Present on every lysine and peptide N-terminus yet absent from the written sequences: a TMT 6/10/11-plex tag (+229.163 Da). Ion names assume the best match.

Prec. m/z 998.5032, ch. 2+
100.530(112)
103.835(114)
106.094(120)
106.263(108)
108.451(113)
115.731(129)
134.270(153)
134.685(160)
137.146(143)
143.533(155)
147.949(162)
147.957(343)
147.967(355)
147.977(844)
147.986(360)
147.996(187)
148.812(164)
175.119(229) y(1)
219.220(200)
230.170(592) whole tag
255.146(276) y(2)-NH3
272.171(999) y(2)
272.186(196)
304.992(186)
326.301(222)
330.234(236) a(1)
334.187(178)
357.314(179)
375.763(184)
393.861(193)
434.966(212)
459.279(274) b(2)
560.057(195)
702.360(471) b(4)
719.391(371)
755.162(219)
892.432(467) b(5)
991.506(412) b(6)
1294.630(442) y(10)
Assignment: QTQDW[+3.9949]VLQSFEEPR (confidence 0.40)

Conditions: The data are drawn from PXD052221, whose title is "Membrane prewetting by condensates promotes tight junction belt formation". The sample derives from Canis lupus familiaris. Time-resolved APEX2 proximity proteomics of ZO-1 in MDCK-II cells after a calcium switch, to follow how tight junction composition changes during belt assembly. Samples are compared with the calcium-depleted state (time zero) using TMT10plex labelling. Recorded for this sample: strain: MDCK-II. Digestion protease: trypsin. Instrument for these spectra: Orbitrap Fusion Lumos.